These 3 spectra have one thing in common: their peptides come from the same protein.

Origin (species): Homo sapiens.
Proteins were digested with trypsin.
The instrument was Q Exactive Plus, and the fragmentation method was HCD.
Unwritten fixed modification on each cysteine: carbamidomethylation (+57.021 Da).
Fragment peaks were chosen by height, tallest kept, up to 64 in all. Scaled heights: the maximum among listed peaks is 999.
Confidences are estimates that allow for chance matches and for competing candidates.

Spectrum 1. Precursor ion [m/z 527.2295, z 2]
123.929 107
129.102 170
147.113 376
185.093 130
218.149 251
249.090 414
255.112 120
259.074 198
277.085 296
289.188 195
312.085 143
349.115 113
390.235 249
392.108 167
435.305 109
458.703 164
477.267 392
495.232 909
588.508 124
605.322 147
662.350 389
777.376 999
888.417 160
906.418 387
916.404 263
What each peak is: 147.11 y1+ +K; 218.15 y2+ +A; 289.19 y3+ +A; 390.24 y4+ +T; 477.27 y5+ +S; 605.32 y6+ +Q; 662.35 y7+ +G; 777.38 y8+ +N(deam); 906.42 y9+ +E; 277.09 b2+ +M(ox)E; 392.11 b3+ +N(deam); 129.10 y1-H2O+; 888.42 y9-H2O+; 259.07 b2-H2O+; 249.09 a2+; 495.23 precursor-CH4SO++
First choice: M(ox)EN(deam)GQSTAAK
Estimated probability: 99%

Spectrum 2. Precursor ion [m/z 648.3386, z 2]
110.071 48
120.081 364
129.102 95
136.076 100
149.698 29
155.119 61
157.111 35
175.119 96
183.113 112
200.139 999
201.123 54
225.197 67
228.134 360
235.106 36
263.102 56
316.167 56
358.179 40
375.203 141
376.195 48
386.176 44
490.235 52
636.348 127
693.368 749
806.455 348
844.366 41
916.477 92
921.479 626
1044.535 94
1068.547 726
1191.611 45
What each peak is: 175.12 y1+ +R; 636.35 y5+; 693.37 y6+ +G; 806.46 y7+ +L; 921.48 y8+ +D; 1068.55 y9+ +F; 228.13 b2+ +NL; 375.20 b3+ +F; 490.24 b4+ +D; 358.18 b3-NH3+; 200.14 a2+; 235.11 FD-CO internal; 263.10 FD internal; 120.08 imm(F); 136.08 imm(Y)
First choice: NLFDLGGQYLR
Estimated probability: 99%

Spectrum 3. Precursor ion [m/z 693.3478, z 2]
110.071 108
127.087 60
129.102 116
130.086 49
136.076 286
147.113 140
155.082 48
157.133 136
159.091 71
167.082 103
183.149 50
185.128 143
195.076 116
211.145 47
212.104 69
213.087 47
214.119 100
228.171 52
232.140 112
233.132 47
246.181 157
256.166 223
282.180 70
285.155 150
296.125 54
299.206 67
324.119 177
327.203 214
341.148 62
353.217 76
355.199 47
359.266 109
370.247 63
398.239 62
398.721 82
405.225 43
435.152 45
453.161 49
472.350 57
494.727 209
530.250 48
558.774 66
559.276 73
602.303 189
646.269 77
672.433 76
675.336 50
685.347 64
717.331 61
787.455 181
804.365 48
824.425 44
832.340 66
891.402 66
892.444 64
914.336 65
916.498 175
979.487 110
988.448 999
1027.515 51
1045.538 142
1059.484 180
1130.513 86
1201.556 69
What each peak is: 147.11 y1+ +K; 246.18 y2+ +V; 359.27 y3+ +I; 472.35 y4+ +I; 672.43 y6+ +AE; 787.46 y7+ +D; 916.50 y8+ +E; 1045.54 y9+ +E; 155.08 b1+ +(+26)-Q; 212.10 b2+ +G; 341.15 b3+ +E; 914.34 b8+; 129.10 y1-H2O+; 130.09 y1-NH3+; 228.17 y2-H2O+; 195.08 b2-NH3+; 324.12 b3-NH3+; 453.16 b4-NH3+; 127.09 a1+
First choice: (+26)-QGEEEDAEIIVK
Estimated probability: 85%
Next best: something unlisted 15%

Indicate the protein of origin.
Poly(U)-binding-splicing factor PUF60 (PUF60, Q9UHX1).

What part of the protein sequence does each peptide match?
MENGQSTAAK (44-53), NLFDLGGQYLR (288-298), QGEEEDAEIIVK (503-514).

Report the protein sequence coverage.
The coverage comes to 33 of 559 residues, or 6%.